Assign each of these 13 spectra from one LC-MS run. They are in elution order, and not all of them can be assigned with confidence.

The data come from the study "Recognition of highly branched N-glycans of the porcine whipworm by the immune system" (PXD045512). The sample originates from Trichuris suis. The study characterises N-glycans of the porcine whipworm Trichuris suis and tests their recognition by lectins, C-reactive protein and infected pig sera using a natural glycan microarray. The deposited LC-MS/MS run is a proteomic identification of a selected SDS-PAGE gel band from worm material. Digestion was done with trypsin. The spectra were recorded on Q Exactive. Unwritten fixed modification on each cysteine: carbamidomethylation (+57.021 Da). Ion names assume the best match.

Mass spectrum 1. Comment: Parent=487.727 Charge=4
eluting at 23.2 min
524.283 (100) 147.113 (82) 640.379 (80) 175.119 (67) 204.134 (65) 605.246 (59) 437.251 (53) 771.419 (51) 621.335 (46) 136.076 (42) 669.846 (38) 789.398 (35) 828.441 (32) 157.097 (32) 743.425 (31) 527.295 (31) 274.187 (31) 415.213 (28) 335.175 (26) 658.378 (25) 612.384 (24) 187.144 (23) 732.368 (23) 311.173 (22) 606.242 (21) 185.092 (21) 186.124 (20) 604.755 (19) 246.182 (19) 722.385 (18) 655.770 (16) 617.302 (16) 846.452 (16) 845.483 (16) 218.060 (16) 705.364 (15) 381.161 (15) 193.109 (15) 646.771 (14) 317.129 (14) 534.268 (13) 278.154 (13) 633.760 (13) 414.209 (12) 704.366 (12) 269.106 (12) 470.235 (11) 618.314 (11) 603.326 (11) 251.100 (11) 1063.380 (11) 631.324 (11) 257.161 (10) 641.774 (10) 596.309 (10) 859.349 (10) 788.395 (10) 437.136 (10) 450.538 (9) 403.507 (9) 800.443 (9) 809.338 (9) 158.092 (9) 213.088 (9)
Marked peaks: -
Top hit: no reliable match
Measured neutral mass: 1946.879 Da

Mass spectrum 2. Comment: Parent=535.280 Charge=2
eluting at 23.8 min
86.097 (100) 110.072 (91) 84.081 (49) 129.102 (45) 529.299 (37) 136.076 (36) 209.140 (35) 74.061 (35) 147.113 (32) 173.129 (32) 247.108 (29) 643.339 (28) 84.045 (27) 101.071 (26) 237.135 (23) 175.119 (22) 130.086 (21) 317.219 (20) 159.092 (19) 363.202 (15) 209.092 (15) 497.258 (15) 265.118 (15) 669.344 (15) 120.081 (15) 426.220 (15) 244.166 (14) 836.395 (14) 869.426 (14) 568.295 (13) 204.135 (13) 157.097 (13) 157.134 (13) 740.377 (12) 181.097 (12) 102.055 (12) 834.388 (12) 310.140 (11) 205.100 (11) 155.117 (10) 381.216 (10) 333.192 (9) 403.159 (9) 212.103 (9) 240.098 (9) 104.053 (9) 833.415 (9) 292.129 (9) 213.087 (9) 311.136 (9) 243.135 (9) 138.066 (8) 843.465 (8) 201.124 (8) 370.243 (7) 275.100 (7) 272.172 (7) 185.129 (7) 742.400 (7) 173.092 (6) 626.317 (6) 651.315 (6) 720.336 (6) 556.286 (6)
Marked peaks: 147.113 -> y1; 333.192 -> y2; 720.336 -> y6; 833.415 -> y7; 237.135 -> b2; 129.102 -> y1-18; 130.086 -> y1-17; 209.140 -> a2; 84.081 -> imm(K-17); 86.097 -> imm(L/I); 110.072 -> imm(H); 159.092 -> imm(W)
Top hit: HVLNSDAWK (about even, 50%) or none of these (about even, 50%)
Measured neutral mass: 1068.545 Da
Another precursor seems to contribute: EYQQAIEATAAGHGR/3 at m/z 534.59, with 175.119 -> y1; 426.220 -> y4; 497.258 -> y5; 568.295 -> y6; 669.344 -> y7; 740.377 -> y8; 869.426 -> y9

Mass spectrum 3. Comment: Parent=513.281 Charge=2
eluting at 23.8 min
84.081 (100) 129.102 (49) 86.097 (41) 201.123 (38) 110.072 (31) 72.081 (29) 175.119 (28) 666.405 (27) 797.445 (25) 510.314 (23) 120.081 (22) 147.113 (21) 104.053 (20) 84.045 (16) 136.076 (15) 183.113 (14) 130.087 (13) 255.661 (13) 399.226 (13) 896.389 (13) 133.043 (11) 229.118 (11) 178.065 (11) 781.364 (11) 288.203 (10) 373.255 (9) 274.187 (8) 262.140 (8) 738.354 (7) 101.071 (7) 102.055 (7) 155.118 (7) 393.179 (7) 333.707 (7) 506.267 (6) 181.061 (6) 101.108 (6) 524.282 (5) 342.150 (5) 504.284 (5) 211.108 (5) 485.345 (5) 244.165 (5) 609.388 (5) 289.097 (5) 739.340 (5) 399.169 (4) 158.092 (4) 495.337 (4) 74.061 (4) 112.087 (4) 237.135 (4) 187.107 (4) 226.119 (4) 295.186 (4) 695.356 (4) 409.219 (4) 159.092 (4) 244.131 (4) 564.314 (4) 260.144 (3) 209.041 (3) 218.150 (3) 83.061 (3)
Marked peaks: 175.119 -> y1; 274.187 -> y2; 373.255 -> y3; 510.314 -> y4; 255.661 -> y4^2; 609.388 -> y5; 666.405 -> y6; 333.707 -> y6^2; 797.445 -> y7; 399.226 -> y7^2; 229.118 -> b2; 158.092 -> y1-17; 211.108 -> b2-18; 342.150 -> b3-18; 399.169 -> b4-18; 102.055 -> a1; 201.123 -> a2; 72.081 -> imm(V); 84.045 -> imm(E-18); 104.053 -> imm(M); 110.072 -> imm(H); 112.087 -> imm(R-17)
Top hit: EVMGVHVVR (almost certain, 99%)
Elemental formula: C44H76N14O12S; Calculated mass: 1024.5488 Da; Intensity explained: 41%; Measured neutral mass: 1024.547 Da

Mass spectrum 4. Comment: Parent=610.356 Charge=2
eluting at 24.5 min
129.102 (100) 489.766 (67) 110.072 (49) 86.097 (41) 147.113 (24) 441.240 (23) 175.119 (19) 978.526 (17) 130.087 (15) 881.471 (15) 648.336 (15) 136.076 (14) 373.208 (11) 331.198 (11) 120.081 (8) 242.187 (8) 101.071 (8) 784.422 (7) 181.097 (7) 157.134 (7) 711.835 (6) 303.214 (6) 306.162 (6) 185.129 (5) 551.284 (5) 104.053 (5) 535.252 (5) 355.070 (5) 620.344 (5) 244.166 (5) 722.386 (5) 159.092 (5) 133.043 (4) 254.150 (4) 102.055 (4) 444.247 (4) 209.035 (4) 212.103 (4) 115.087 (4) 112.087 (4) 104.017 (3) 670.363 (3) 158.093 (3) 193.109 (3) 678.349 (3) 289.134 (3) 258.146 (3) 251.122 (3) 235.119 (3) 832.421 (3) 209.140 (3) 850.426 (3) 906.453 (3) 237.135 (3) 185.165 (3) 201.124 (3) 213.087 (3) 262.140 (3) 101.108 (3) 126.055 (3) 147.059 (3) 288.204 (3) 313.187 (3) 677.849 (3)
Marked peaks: 147.113 -> y1; 331.198 -> y3; 784.422 -> y8; 881.471 -> y9; 441.240 -> y9^2; 978.526 -> y10; 489.766 -> y10^2; 242.187 -> b2; 129.102 -> y1-18; 130.087 -> y1-17; 313.187 -> y3-18; 212.103 -> int PGG; 535.252 -> int PPGGPE; 551.284 -> int PGGPEL; 86.097 -> imm(L/I); 101.108 -> imm(K); 102.055 -> imm(E)
Top hit: LKPPGGPELPSK (more likely than not, 80%) or none of these (less likely, 20%)
Measured neutral mass: 1218.697 Da

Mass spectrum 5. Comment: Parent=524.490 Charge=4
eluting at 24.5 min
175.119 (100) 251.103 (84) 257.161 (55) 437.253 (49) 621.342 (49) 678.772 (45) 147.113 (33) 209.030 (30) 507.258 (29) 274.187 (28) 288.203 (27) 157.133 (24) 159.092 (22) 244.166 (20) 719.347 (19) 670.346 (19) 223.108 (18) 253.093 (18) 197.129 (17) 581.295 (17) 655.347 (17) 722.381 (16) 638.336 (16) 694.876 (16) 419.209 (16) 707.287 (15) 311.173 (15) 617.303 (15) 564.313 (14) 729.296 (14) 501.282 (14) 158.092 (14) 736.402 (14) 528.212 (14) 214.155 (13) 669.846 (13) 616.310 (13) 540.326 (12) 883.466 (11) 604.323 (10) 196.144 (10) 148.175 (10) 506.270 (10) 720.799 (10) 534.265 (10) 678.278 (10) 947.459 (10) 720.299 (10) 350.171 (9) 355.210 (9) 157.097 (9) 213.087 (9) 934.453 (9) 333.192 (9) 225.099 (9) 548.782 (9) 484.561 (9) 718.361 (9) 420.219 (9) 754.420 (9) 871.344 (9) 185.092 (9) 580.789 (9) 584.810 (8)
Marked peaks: -
Top hit: no peptide assigned
Measured neutral mass: 2093.931 Da

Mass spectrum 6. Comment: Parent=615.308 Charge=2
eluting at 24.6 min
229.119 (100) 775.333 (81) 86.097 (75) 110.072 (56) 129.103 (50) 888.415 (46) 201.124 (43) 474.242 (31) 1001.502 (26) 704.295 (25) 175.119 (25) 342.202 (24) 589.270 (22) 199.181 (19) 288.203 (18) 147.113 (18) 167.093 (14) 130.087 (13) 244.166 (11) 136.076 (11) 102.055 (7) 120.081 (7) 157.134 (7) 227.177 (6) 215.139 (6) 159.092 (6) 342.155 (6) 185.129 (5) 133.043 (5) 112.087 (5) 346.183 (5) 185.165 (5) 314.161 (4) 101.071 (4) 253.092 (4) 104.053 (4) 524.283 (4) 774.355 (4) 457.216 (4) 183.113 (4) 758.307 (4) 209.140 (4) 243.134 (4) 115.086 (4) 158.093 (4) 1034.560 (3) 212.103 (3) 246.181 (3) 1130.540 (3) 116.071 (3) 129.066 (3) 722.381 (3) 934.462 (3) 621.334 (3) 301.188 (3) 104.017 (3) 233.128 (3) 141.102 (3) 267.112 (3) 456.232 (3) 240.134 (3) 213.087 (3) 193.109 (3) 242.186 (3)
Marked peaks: 175.119 -> y1; 888.415 -> y9; 1001.502 -> y10; 1130.540 -> y11; 229.119 -> b2; 342.202 -> b3; 158.093 -> y1-17; 201.124 -> a2; 86.097 -> imm(L/I); 102.055 -> imm(E); 112.087 -> imm(R-17)
Top hit: VEIDPNATSGAR (less likely, 35%) or none of these (more likely than not, 65%)
Measured neutral mass: 1228.601 Da

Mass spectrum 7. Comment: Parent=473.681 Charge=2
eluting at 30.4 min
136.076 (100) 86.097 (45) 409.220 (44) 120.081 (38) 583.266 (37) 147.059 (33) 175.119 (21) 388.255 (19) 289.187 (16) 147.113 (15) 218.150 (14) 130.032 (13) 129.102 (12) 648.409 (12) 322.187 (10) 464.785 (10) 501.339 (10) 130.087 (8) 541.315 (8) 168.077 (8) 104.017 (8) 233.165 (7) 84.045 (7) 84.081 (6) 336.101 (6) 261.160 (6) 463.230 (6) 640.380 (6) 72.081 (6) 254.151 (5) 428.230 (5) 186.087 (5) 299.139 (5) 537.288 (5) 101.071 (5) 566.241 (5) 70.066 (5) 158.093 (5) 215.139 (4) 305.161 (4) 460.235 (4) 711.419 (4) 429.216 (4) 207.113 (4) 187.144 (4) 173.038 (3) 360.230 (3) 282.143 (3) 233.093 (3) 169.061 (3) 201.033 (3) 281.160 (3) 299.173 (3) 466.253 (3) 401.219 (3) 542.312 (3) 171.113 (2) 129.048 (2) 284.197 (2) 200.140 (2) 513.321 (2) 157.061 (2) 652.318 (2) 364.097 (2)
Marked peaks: -
Top hit: unidentified
Measured neutral mass: 945.347 Da

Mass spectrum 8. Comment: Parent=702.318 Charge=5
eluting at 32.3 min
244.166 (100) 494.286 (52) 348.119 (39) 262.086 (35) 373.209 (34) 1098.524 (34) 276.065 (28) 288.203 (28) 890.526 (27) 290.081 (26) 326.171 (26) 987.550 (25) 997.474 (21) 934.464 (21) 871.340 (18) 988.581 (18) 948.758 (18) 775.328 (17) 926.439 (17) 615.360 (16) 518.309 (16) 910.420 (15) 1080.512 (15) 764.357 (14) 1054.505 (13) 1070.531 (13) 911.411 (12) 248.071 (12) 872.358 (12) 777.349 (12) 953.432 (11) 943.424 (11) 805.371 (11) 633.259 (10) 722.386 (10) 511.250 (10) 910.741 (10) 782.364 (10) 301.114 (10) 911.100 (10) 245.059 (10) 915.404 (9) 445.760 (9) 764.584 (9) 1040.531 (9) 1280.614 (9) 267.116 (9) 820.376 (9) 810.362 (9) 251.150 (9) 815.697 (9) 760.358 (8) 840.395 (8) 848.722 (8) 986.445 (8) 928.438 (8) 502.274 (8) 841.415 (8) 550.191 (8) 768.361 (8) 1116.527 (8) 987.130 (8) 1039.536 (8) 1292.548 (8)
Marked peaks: -
Top hit: unidentified
Measured neutral mass: 3506.554 Da

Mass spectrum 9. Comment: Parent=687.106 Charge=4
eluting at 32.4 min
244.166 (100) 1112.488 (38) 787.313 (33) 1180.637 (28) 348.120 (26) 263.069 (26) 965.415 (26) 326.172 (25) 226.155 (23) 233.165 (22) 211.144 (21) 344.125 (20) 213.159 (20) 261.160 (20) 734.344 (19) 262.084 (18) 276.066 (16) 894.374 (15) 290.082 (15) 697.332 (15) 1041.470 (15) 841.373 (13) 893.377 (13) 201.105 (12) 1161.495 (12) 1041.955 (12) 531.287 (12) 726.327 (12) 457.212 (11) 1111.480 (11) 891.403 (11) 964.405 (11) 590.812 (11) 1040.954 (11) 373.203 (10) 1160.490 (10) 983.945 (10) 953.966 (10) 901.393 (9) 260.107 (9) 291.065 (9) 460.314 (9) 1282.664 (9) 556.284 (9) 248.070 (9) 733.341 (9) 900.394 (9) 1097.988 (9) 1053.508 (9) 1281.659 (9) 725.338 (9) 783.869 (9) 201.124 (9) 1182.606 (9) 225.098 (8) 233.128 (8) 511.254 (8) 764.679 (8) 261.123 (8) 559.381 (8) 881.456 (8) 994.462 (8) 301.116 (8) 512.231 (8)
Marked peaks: 460.314 -> y4; 559.381 -> y5; 1180.637 -> y11; 590.812 -> y11^2; 1281.659 -> y12; 1182.606 -> y21^2; 1282.664 -> y12 iso1
Top hit: VGKPMDLVVDSHWTPTDNGHVSILK (about even, 60%) or none of these (about even, 40%)
Measured neutral mass: 2744.395 Da

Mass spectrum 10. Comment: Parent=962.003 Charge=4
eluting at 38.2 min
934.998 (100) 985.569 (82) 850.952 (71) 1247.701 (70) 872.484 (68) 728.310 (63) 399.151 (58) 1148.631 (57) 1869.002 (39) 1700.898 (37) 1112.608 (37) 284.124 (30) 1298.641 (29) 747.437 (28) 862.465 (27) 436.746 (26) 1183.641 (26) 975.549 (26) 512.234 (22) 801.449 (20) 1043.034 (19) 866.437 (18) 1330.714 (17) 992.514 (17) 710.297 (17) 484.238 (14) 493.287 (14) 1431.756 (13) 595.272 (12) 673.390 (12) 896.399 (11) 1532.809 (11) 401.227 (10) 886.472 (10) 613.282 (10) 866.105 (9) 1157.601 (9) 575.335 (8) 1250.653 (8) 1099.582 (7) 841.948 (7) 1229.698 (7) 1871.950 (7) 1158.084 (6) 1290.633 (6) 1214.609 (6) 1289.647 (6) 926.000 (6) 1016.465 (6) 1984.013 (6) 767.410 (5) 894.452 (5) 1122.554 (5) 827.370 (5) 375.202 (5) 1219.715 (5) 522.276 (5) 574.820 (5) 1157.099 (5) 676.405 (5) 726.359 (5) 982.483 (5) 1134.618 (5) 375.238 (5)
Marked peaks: -
Top hit: no reliable match
Measured neutral mass: 3843.983 Da

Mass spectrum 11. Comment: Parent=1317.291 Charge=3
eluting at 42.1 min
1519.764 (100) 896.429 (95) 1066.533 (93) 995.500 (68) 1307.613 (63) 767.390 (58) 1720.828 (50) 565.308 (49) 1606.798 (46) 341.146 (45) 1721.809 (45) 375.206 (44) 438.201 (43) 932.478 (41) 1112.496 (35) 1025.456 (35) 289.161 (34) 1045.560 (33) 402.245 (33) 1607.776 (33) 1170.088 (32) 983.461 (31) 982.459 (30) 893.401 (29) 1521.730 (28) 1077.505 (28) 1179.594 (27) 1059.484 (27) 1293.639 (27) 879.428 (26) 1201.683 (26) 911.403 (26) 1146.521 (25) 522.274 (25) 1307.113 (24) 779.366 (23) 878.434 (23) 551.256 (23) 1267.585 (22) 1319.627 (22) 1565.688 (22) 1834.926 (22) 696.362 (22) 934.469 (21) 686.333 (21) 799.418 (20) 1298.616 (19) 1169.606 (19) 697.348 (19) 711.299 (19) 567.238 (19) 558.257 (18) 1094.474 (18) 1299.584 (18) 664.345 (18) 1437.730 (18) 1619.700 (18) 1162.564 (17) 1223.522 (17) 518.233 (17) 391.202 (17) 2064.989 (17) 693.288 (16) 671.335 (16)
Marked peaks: 289.161 -> y2; 402.245 -> y3; 565.308 -> y4; 696.362 -> y5; 767.390 -> y6; 896.429 -> y7; 995.500 -> y8; 1066.533 -> y9; 1293.639 -> y11; 1519.764 -> y13; 1606.798 -> y14; 1720.828 -> y15; 2064.989 -> y19; 1267.585 -> y23^2; 1077.505 -> b10; 1319.627 -> b12; 878.434 -> y7-18; 1146.521 -> y21-17^2; 1307.113 -> y24-18^2; 1307.613 -> y24-17^2; 671.335 -> b6-18; 1059.484 -> b10-18; 341.146 -> int PQD; 438.201 -> int PPQD; 567.238 -> int PPQDE
Top hit: IDYPTVSETAIEPPQDEGSSINSPENLAVEAMYINR (highly likely, 90%)
Elemental formula: C170H265N43O63S; Calculated mass: 3948.8575 Da; Intensity explained: 52%; Protein: Eukaryotic translation initiation factor 3 subunit D (M513_05509, A0A085M8P7); Measured neutral mass: 3948.851 Da

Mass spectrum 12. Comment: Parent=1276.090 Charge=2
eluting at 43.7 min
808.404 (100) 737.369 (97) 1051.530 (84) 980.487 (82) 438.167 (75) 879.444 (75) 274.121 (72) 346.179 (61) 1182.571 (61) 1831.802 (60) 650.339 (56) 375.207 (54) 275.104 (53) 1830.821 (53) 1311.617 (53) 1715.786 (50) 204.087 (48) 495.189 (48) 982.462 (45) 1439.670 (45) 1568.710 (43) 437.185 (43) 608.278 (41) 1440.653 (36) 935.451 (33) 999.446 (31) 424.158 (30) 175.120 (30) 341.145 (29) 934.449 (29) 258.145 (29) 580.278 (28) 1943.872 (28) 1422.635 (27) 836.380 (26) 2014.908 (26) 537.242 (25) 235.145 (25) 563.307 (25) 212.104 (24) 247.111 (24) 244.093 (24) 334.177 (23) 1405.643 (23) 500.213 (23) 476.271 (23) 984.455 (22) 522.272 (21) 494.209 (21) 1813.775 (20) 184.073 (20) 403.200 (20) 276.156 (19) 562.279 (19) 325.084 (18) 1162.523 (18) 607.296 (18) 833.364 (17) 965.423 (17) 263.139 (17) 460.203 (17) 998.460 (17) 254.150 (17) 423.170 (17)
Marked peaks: -
Top hit: unassigned
Measured neutral mass: 2550.165 Da
Several fragments fit a peptide of similar m/z: LCYVALDFEQEMATAASSSSLEK/2 at m/z 1275.60, with 274.121 -> b2; 276.156 -> y2; 437.185 -> b3; 476.271 -> y4; 563.307 -> y5; 650.339 -> y6; 737.369 -> y7; 808.404 -> y8; 879.444 -> y9; 980.487 -> y10; 1051.530 -> y11; 1182.571 -> y12; 1311.617 -> y13; 1439.670 -> y14; 1568.710 -> y15; 1715.786 -> y16

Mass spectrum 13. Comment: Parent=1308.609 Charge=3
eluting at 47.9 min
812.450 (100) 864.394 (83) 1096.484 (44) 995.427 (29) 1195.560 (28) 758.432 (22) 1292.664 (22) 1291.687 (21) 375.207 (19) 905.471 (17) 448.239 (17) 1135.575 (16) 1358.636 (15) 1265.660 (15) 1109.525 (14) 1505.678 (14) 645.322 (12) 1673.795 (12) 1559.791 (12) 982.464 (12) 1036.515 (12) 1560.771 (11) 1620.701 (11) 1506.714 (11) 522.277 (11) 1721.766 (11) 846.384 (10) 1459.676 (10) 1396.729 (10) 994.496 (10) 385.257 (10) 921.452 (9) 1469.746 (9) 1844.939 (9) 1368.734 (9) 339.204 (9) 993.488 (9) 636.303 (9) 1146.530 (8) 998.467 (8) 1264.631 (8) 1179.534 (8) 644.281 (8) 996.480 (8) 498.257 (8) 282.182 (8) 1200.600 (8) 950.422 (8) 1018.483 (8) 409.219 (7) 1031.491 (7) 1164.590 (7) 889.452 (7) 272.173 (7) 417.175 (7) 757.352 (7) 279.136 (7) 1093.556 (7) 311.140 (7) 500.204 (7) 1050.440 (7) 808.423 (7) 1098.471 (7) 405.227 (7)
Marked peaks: 448.239 -> y4; 636.303 -> y6; 864.394 -> y8; 995.427 -> y9; 1096.484 -> y10; 1195.560 -> y11; 1358.636 -> y12; 1505.678 -> y13; 1620.701 -> y14; 1721.766 -> y15; 1459.676 -> b13; 1673.795 -> b15; 846.384 -> y8-18; 758.432 -> b8-18; 921.452 -> b16-18^2; 417.175 -> int WET
Top hit: FGTKLGATYEFEDTLWETLTDFYVTMPMGMTAEK (highly likely, 90%)
Elemental formula: C179H263N37O56S3; Calculated mass: 3922.8032 Da; Intensity explained: 37%; Protein: Acetyl-CoA C-acetyltransferase (M513_10372, A0A085NEL3); Measured neutral mass: 3922.805 Da